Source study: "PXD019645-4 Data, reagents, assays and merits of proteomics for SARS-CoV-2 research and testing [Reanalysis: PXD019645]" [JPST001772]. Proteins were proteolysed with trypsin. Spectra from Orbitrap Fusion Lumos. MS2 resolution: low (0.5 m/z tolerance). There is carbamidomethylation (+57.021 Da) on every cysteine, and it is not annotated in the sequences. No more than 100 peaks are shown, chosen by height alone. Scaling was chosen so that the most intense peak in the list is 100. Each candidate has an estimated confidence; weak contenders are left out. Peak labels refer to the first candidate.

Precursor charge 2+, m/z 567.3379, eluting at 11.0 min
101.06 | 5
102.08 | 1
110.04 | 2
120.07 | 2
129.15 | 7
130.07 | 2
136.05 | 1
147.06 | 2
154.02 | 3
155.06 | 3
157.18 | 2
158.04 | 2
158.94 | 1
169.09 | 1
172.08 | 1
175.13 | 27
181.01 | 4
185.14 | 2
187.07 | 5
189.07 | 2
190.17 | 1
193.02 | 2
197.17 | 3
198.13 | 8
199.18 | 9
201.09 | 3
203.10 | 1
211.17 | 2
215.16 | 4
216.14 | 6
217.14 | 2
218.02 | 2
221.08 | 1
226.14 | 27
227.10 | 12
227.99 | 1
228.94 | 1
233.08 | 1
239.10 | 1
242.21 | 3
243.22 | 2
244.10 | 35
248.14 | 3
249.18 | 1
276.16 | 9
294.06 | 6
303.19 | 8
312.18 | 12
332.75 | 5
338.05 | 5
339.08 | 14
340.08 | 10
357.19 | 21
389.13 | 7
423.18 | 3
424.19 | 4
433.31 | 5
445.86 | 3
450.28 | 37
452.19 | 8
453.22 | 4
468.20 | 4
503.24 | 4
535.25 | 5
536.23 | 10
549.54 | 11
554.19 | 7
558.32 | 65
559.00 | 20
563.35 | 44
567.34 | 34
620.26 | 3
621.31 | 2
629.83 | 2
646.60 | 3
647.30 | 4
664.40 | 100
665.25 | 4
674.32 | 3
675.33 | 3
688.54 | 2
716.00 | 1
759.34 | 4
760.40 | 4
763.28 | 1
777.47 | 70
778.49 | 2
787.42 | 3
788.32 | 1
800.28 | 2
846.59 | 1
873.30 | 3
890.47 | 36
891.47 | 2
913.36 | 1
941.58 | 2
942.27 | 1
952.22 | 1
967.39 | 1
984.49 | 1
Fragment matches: 175.13 (y1 +R), 303.19 (y2 +K), 450.28 (y3 +F), 563.35 (y4 +I), 664.40 (y5 +T), 332.75 (y5^2+), 777.47 (y6 +L), 890.47 (y7 +I), 445.86 (y7^2+), 244.10 (b2 +QD), 357.19 (b3 +I), 433.31 (y3-NH3), 647.30 (y5-NH3), 226.14 (b2-H2O), 339.08 (b3-H2O), 452.19 (b4-H2O), 554.19 (b5-NH3), 941.58 (b8-H2O), 101.06 (a1), 216.14 (a2), 558.32 (p-H2O^2+), 120.07 (immonium F), 665.25 (y5 isotope), 778.49 (y6 isotope), 891.47 (y7 isotope)
Best hit: QDILTIFKR (99%)
Modified residues: none
Monoisotopic mass: 1132.6604 Da
Intensity explained: 64%
Bond coverage: 7 of 8
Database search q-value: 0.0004